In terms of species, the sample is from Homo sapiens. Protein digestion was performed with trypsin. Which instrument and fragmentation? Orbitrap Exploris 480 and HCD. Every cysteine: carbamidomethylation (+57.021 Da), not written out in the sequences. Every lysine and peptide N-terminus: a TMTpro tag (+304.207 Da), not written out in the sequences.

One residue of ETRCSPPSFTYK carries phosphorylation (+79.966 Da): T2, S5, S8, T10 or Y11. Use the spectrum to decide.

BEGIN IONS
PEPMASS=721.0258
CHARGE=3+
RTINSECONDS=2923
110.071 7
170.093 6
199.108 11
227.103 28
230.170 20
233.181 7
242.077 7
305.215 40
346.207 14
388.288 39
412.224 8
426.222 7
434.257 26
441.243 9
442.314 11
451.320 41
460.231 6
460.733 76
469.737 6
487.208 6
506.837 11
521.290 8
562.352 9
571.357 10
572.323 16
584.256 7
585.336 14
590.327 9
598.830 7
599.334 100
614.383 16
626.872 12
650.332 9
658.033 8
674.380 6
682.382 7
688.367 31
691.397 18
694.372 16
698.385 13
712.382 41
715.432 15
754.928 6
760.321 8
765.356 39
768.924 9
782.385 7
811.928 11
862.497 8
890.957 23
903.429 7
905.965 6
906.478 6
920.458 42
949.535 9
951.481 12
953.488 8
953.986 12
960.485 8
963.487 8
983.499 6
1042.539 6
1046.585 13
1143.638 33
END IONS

The modification is assigned to S5: ETRCS[+79.9663]PPSFTYK. Localization to S5 is in line with b3++ at 346.207 and b4++ at 426.222; localization to T2 is not. Agreement with y7++ at 572.323, y6 at 1046.585 and y7 at 1143.638 is found for S5 but not for S8. ion(s): y7++ at 572.323, y3 at 715.432 and y7 at 1143.638 | fits: S5 | does not fit: T10.

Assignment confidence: firm
Annotated peaks:
| m/z | ion |
|---|---|
| 305.215 | intact tag |
| 346.207 | b3++ |
| 426.222 | b4++ |
| 434.257 | b1 |
| 451.320 | y1 |
| 460.733 | b5-H3PO4++ |
| 572.323 | y7++ |
| 614.383 | y2 |
| 674.380 | b3-NH3 |
| 688.367 | precursor-H3PO4+++ |
| 715.432 | y3 |
| 862.497 | y4 |
| 920.458 | b5-H3PO4 |
| 949.535 | y5 |
| 1046.585 | y6 |
| 1143.638 | y7 |